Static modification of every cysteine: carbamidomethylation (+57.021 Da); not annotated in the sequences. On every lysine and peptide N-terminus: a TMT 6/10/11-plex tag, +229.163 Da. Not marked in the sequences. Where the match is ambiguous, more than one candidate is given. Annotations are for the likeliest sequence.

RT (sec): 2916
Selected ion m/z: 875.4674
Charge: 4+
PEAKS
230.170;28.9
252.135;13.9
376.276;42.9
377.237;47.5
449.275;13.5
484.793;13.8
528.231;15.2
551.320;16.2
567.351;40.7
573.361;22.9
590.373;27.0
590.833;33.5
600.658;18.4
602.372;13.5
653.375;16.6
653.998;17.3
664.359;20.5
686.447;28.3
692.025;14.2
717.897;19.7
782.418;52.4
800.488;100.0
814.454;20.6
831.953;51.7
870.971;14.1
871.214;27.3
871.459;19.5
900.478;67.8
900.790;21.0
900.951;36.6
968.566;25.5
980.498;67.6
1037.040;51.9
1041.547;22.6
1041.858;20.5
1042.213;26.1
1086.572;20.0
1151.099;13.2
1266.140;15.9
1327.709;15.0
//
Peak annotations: tag ion = 230.17, y1 = 376.28, b1 = 377.24, int. PATEE = 528.23, y6++ = 567.35, b3 = 573.36, y3 = 590.37, y12+++ = 600.66, y8++ = 653.38, y13+++ = 654.00, b4 = 686.45, y9++ = 717.90, y10++ = 782.42, b5 = 800.49, y11++ = 831.95, p-H2O++++ = 870.97, p-NH3++++ = 871.21, p-NH3++++ iso1 = 871.46, y12++ = 900.48, y13++ = 980.50, y14++ = 1037.04, y24+++ = 1041.55, b24+++ = 1041.86, y15++ = 1086.57, y16++ = 1151.10, y18++ = 1266.14, b10 = 1327.71
Interpretation: FPVLNPATEEVICHVEEGDKADVDK (0.55); alternatively FPVINPATEEVICHVEEGDKADVDK (0.45)
Mass alone cannot separate the I and L versions.
Measured neutral mass: 3497.840 Da

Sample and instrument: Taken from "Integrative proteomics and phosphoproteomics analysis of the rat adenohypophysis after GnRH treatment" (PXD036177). Origin (species): Rattus norvegicus. The sample: material: adenohypophysis; multiplexed conditions: negative control and GnRH (gonadorelin) treated. Digestion protease: trypsin. Acquisition details: instrument Q Exactive HF, fragmentation HCD.